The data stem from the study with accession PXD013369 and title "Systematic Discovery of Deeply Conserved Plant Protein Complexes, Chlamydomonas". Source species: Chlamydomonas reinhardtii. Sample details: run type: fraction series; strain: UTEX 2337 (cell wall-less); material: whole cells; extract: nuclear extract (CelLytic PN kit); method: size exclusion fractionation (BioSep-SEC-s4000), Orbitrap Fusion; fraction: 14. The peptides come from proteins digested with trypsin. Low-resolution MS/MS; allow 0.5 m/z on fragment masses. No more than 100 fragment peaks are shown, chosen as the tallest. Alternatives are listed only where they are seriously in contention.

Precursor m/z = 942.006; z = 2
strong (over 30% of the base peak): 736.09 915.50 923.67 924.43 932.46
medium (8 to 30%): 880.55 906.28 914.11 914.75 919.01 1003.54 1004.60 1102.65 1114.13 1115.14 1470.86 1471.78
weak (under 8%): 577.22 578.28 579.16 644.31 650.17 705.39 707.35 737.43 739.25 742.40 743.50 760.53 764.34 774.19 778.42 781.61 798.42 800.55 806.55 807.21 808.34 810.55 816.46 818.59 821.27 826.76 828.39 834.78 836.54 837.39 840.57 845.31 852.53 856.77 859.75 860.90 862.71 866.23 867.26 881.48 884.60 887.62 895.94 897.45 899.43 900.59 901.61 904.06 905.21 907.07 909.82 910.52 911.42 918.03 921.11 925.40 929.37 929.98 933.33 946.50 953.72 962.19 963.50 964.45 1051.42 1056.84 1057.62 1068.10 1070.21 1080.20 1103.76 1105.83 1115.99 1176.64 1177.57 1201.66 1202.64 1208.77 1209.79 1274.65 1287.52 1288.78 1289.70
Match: GLLEPGDVVGPAAGGAAYLR 99%
Chemical formula: C84H135N23O26; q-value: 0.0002; Protein's organism: Chlamydomonas reinhardtii
Peaks accounted for: 707.35 -> y7 | 736.09 -> y16²⁺ | 778.42 -> y8 | 852.53 -> a9 | 880.55 -> b9 | 881.48 -> b9 M+1 | 946.50 -> y10 | 1003.54 -> y11 | 1004.60 -> y11 M+1 | 1102.65 -> y12 | 1103.76 -> y12 M+1 | 1176.64 -> b13 | 1177.57 -> b13 M+1 | 1201.66 -> y13 | 1202.64 -> y13 M+1 | 1470.86 -> y16 | 1471.78 -> y16 M+1